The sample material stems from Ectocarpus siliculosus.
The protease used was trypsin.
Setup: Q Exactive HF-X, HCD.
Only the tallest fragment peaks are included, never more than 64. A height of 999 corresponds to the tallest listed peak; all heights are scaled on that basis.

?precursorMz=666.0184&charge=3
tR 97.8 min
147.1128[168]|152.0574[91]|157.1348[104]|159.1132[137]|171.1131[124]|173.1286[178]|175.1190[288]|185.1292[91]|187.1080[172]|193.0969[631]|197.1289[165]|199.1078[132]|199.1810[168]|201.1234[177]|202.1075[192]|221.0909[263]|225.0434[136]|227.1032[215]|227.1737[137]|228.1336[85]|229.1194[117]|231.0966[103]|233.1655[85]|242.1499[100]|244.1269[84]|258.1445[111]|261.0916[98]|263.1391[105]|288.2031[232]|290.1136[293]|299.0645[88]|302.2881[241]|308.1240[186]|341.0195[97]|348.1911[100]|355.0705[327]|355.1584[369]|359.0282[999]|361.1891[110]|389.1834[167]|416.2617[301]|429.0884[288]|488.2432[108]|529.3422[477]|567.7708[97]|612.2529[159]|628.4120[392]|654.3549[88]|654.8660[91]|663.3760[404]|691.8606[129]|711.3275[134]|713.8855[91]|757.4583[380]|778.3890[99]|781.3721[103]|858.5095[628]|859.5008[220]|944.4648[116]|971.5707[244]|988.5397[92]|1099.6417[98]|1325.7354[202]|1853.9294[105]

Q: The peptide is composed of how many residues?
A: The peptide has 17 residues.

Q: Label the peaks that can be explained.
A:
y2 +RL 288.2031
y3 +Q 416.2617
y4 +L 529.3422
y5 +V 628.4120
y6 +E 757.4583
y7 +T 858.5095
y8 +L 971.5707
y9 +Q 1099.6417
y11 +PE 1325.7354
y11++ 663.3760
y12++ +T 713.8855
b2 +GY 221.0909
b3 +S 308.1240
y11-NH3++ 654.8660
b3-H2O 290.1136
b4-H2O 389.1834
a2 193.0969
internal PEQ 355.1584

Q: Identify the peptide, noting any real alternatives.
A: {"GYSVYTPEQLTEVLQRL": "99%"}

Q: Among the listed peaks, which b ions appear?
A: b2 and b3.

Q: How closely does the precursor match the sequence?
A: Since the calculated m/z is 666.0177, the error works out to +1.0 ppm.

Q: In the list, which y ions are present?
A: y2, y3, y4, y5, y6, y7, y8, y9, y11 and y12.